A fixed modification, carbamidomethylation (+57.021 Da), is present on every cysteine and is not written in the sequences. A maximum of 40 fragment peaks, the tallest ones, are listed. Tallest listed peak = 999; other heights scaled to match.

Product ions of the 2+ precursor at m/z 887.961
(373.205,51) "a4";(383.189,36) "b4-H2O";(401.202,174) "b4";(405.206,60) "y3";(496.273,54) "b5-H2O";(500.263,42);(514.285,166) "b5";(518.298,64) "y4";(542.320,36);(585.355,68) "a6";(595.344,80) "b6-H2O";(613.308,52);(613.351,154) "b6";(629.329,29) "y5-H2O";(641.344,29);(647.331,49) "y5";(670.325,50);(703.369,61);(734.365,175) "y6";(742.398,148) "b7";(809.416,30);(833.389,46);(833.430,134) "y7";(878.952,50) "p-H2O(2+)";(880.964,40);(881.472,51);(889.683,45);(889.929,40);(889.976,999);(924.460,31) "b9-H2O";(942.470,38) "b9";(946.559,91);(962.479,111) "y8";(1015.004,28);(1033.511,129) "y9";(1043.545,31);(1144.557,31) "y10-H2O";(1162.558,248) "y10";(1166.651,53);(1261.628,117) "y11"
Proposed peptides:
#1 ASIELVEAEVSELETR: 0.99
Chemical formula: C75H127N19O30; Theoretical neutral mass: 1773.8996 Da; Intensity explained: 56%; Backbone bonds with an ion: 10 of 15; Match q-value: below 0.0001; Species: Homo sapiens

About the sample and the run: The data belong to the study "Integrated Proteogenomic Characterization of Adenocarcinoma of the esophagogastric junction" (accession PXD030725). Biological source: Homo sapiens. Experimental condition: material: esophagogastric junction tissue. The proteins underwent trypsin digestion. The measurements were made on autoflex.